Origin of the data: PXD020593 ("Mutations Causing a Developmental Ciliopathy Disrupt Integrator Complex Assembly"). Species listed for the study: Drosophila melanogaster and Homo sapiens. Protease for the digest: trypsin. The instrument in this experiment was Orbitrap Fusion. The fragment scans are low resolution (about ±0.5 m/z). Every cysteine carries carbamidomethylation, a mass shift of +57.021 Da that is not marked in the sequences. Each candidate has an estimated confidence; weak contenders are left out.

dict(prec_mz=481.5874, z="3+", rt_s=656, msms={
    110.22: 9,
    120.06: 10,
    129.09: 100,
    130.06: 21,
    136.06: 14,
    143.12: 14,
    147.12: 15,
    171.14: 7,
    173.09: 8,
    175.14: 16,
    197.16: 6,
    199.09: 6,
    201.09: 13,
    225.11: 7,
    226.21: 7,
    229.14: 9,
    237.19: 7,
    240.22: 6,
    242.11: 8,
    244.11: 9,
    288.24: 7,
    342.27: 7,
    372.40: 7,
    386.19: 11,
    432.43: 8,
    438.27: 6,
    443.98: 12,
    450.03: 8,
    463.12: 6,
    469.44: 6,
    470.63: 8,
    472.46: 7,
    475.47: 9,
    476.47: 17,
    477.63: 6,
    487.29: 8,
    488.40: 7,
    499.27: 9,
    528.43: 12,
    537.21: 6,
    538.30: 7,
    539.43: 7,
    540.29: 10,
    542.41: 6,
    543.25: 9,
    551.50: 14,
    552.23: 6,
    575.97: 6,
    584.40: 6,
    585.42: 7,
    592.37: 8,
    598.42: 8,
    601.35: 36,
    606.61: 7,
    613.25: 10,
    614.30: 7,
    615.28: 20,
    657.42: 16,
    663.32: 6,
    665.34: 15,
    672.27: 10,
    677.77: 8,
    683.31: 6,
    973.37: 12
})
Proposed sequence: LKVEDDEDRPVK
P(correct): 0.99
Alternative assignments: n/a
Theoretical neutral mass: 1441.7413 Da
Precursor error: -0.6 ppm
Share of listed intensity explained: 36%
Backbone bonds with an ion: 8 of 11
Peak assignments:
y1-H2O+	129.09
y10++	601.35
y11++	665.34
y1+	147.12
y11+++	443.98
y8+	973.37
y2-NH3+	229.14
y4+	499.27
b2+	242.11
y8++	487.29
b3++	171.14
b5+	585.42
b2-NH3+	225.11
y6++	372.40